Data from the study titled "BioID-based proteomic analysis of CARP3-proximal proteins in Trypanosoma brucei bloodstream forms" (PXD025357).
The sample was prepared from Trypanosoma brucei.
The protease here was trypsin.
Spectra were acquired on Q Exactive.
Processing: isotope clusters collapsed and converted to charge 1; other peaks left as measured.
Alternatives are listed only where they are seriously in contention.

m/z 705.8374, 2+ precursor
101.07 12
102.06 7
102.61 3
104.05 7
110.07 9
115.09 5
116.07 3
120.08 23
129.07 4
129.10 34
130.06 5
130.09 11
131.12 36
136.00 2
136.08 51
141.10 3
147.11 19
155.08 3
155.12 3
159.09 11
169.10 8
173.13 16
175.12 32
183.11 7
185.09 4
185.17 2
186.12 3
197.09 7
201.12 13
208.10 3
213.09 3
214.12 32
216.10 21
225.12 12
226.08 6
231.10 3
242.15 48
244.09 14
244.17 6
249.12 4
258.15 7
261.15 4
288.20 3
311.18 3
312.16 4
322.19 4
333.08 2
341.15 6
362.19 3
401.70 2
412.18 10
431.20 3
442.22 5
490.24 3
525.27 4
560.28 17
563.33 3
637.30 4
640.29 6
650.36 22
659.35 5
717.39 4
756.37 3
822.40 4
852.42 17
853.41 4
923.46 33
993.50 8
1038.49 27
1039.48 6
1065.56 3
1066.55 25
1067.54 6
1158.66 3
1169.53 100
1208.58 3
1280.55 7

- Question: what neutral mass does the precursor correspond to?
  A neutral mass of 1409.660 Da follows from (m/z − 1.00728) × 2.

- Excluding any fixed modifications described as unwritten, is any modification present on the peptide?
  No, none.

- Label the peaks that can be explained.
  175.12 [y1]; 288.20 [y2]; 650.36 [y5]; 852.42 [y7]; 923.46 [y8]; 1038.49 [y9]; 1169.53 [y10]; 242.15 [b2]; 1280.55 [y11-NH3]; 640.29 [y11-H2O²⁺]; 225.12 [b2-NH3]; 216.10 [internal DQ-CO]; 244.09 [internal DQ]; 101.07 [immonium Q]; 104.05 [immonium M]; 136.08 [immonium Y]

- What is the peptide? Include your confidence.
  LQMDASDQAYLR
Reliability: confident, 99%

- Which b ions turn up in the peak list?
  b2.